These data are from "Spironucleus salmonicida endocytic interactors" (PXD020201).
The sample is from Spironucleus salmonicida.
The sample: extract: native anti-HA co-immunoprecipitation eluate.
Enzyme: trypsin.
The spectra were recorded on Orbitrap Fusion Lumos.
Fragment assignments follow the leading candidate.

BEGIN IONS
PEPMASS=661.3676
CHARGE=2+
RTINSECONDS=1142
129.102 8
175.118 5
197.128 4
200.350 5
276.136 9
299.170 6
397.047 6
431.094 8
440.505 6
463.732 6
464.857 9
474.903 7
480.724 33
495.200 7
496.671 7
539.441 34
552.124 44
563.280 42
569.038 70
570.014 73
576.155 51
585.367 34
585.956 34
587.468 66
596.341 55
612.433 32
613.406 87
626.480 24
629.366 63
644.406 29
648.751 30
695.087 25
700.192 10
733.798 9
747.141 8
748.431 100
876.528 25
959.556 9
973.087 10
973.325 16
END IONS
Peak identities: y1 175.12, b3 299.17, precursor-CH4SO^2+ 629.37, y6 748.43, y7 876.53
Peptide: IGQM(+15.99)KPVTIYR
Estimated probability: 0.90
Lower-ranked matches: none
Mods: oxidation on M4 | Formula: C59H100N16O16S | Theoretical neutral mass: 1320.7224 Da | Cleavages seen: 4 of 10 | From protein: SNF2 family chromodomain helicase-DNA-binding protein (SS50377_12970, V6M1F1) | Organism: Spironucleus salmonicida | Precursor neutral mass: 1320.721 Da